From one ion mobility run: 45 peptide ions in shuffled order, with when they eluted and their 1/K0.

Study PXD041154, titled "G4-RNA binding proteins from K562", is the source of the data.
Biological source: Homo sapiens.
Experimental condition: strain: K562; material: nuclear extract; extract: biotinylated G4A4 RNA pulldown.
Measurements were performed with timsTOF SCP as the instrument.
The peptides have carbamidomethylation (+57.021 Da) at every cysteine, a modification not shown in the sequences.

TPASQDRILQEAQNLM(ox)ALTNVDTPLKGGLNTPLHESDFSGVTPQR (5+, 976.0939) RT 37.6 min; 1/K0 = 1.132
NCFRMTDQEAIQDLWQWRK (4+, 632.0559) RT 34.7 min; 1/K0 = 0.865
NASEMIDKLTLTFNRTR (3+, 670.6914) RT 32.4 min; 1/K0 = 0.905
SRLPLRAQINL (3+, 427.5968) RT 24.2 min; 1/K0 = 0.722
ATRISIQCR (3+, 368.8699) RT 12.4 min; 1/K0 = 0.686
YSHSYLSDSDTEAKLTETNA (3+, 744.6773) RT 20.5 min; 1/K0 = 0.884
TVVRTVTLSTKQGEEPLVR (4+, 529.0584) RT 18.8 min; 1/K0 = 0.838
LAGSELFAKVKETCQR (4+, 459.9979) RT 22.5 min; 1/K0 = 0.755
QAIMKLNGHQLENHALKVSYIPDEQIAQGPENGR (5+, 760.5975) RT 24.8 min; 1/K0 = 1.000
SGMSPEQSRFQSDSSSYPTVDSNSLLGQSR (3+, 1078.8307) RT 26.0 min; 1/K0 = 1.035
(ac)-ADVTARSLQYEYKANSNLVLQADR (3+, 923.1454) RT 31.9 min; 1/K0 = 1.030
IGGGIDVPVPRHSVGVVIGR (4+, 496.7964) RT 24.0 min; 1/K0 = 0.855
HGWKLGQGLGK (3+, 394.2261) RT 16.8 min; 1/K0 = 0.719
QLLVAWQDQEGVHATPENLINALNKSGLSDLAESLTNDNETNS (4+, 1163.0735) RT 42.7 min; 1/K0 = 1.148
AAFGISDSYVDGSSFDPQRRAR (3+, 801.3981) RT 26.1 min; 1/K0 = 0.954
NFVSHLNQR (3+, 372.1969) RT 15.0 min; 1/K0 = 0.702
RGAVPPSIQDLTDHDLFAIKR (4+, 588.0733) RT 30.0 min; 1/K0 = 0.846
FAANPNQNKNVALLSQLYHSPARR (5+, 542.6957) RT 24.4 min; 1/K0 = 0.818
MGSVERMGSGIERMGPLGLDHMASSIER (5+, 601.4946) RT 30.1 min; 1/K0 = 0.913
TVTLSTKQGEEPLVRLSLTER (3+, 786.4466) RT 26.3 min; 1/K0 = 1.017
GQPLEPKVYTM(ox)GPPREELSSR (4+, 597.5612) RT 18.5 min; 1/K0 = 0.850
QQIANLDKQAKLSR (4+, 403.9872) RT 14.1 min; 1/K0 = 0.742
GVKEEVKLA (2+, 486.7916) RT 14.1 min; 1/K0 = 0.810
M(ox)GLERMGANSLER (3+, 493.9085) RT 16.5 min; 1/K0 = 0.725
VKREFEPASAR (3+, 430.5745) RT 8.9 min; 1/K0 = 0.779
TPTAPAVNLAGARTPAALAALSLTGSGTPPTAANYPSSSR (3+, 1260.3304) RT 34.8 min; 1/K0 = 1.174
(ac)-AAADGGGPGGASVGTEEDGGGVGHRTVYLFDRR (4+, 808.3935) RT 24.0 min; 1/K0 = 0.931
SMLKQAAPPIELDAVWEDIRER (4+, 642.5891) RT 37.4 min; 1/K0 = 0.877
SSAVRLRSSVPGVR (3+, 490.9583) RT 14.1 min; 1/K0 = 0.766
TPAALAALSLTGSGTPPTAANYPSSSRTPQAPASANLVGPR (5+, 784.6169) RT 31.7 min; 1/K0 = 1.051
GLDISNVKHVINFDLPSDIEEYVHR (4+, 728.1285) RT 39.6 min; 1/K0 = 0.947
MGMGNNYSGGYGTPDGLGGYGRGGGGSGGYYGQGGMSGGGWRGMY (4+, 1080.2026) RT 32.2 min; 1/K0 = 1.115
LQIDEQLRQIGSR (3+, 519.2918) RT 24.1 min; 1/K0 = 0.778
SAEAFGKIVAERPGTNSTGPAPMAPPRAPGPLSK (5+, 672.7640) RT 23.1 min; 1/K0 = 0.952
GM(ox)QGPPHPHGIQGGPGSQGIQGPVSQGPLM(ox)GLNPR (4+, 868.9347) RT 22.9 min; 1/K0 = 0.871
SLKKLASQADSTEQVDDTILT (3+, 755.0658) RT 23.6 min; 1/K0 = 0.894
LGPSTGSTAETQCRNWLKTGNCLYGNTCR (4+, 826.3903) RT 24.5 min; 1/K0 = 0.908
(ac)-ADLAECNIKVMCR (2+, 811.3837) RT 27.2 min; 1/K0 = 1.048
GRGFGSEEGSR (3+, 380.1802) RT 8.3 min; 1/K0 = 0.677
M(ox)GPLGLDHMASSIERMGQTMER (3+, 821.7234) RT 34.0 min; 1/K0 = 1.002
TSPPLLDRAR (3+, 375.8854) RT 15.5 min; 1/K0 = 0.716
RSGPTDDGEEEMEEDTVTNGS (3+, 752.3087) RT 18.1 min; 1/K0 = 0.857
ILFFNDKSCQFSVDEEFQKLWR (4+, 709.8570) RT 42.0 min; 1/K0 = 0.913
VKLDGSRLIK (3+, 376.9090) RT 15.3 min; 1/K0 = 0.710
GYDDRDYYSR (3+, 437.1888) RT 14.2 min; 1/K0 = 0.719